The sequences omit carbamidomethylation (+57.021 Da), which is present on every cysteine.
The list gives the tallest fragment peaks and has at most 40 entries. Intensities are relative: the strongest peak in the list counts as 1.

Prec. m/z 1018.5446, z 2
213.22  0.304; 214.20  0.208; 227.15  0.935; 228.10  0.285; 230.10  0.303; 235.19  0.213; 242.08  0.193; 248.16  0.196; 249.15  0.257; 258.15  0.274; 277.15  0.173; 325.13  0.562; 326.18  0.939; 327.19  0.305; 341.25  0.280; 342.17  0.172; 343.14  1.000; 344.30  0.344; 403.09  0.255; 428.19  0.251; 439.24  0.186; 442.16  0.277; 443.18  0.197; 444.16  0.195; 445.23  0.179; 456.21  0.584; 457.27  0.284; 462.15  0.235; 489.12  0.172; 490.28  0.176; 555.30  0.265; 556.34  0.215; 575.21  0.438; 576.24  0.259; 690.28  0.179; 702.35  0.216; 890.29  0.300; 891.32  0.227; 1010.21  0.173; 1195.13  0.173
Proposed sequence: LTQLVFIGTDLDEETITK (confidence 90%)
Molecular formula: C91H150N20O32 | Monoisotopic mass: 2035.0725 Da | Precursor error: +1.1 ppm | Share of listed intensity explained: 38% | Backbone bonds with an ion: 6 of 17 | Protein match: Zinc chaperone YciC (yciC, P94400)
Assigned peaks:
213.22  0.304 = unassigned; 214.20  0.208 = unassigned; 227.15  0.935 = unassigned; 228.10  0.285 = unassigned; 230.10  0.303 = y_2-H2O; 235.19  0.213 = unassigned; 242.08  0.193 = unassigned; 248.16  0.196 = y_2; 249.15  0.257 = unassigned; 258.15  0.274 = unassigned; 277.15  0.173 = unassigned; 325.13  0.562 = b_3-H2O; 326.18  0.939 = b_3-NH3; 327.19  0.305 = unassigned; 341.25  0.280 = unassigned; 342.17  0.172 = unassigned; 343.14  1.000 = b_3; 344.30  0.344 = unassigned; 403.09  0.255 = unassigned; 428.19  0.251 = a_4; 439.24  0.186 = b_4-NH3; 442.16  0.277 = unassigned; 443.18  0.197 = unassigned; 444.16  0.195 = unassigned; 445.23  0.179 = unassigned; 456.21  0.584 = b_4; 457.27  0.284 = unassigned; 462.15  0.235 = y_4; 489.12  0.172 = unassigned; 490.28  0.176 = unassigned; 555.30  0.265 = b_5; 556.34  0.215 = unassigned; 575.21  0.438 = unassigned; 576.24  0.259 = unassigned; 690.28  0.179 = unassigned; 702.35  0.216 = b_6; 890.29  0.300 = unassigned; 891.32  0.227 = unassigned; 1010.21  0.173 = unassigned; 1195.13  0.173 = unassigned

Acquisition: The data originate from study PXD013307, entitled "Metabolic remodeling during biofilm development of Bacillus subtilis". Organism of origin: Bacillus subtilis subsp. subtilis NCIB 3610 = ATCC 6051 = DSM 10. Sample conditions: strain: NCIB 3610; material: pellicle biofilm cells; time: 32 h. The proteins underwent trypsin digestion. Tandem mass spectra were obtained by HCD. MS2 resolution: low (0.5 m/z tolerance).